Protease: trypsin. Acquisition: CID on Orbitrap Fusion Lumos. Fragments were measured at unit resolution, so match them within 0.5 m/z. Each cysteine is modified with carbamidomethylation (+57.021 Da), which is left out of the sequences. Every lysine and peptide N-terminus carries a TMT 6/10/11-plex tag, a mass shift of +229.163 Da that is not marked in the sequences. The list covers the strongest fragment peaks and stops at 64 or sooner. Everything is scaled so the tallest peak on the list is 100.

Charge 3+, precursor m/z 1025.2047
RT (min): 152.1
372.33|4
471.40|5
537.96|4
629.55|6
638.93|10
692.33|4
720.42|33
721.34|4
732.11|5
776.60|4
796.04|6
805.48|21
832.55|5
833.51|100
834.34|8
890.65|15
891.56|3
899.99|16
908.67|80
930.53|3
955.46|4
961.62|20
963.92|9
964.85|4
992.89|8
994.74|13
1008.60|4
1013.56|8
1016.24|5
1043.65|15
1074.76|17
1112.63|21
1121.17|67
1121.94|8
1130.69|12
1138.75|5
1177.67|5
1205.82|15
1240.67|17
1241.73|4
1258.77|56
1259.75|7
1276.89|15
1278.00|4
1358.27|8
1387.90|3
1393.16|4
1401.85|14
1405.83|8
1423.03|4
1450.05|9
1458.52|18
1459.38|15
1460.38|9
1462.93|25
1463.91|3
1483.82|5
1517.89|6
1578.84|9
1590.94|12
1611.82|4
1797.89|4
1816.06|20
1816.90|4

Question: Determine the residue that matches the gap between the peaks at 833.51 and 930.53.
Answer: For a gap of 97.02, the match is proline (P), with residue mass 97.05.

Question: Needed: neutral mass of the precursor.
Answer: First m/z − 1.00728, then × 3: 3072.592 Da.

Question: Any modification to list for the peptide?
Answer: No modifications to list.

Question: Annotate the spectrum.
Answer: 629.55 [y3 +KPR], 776.60 [y4 +F], 890.65 [y5 +N], 961.62 [y6 +A], 1074.76 [y7 +L], 537.96 [y7²⁺], 1205.82 [y8 +M], 1276.89 [y9 +A], 638.93 [y9²⁺], 1405.83 [y10 +E], 1462.93 [y11 +G], 732.11 [y11²⁺], 1590.94 [y12 +Q], 796.04 [y12²⁺], 1816.06 [y14 +PQ], 908.67 [y14²⁺], 1016.24 [y16²⁺ +SQ], 1121.17 [y18²⁺ +PL], 1177.67 [y19²⁺ +I], 1358.27 [y22²⁺ +CSN], 720.42 [b4], 833.51 [b5 +I], 930.53 [b6 +P], 1043.65 [b7 +L], 1130.69 [b8 +S], 1258.77 [b9 +Q], 1483.82 [b11 +PQ], 1611.82 [b12 +Q], 1797.89 [b14 +GE], 1401.85 [b21²⁺], 1387.90 [y10-H2O], 1112.63 [b8-H2O], 1240.67 [b9-H2O], 805.48 [a5], 721.34 [b4 13C], 834.34 [b5 13C], 891.56 [y5 13C], 1259.75 [b9 13C], 1278.00 [y9 13C], 1463.91 [y11 13C], 1816.90 [y14 13C]

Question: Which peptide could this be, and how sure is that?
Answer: ECSNIPLSQPQQGEAMLANFKPR
Est. probability: 0.99

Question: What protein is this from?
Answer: Gigaxonin (GAN, Q9H2C0), residues 247 to 269.

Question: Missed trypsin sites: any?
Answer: None present.

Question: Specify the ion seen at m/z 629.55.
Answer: The peak at m/z 629.55 is the ion y3, which here means the last 3 residues (KPR), charge 1+.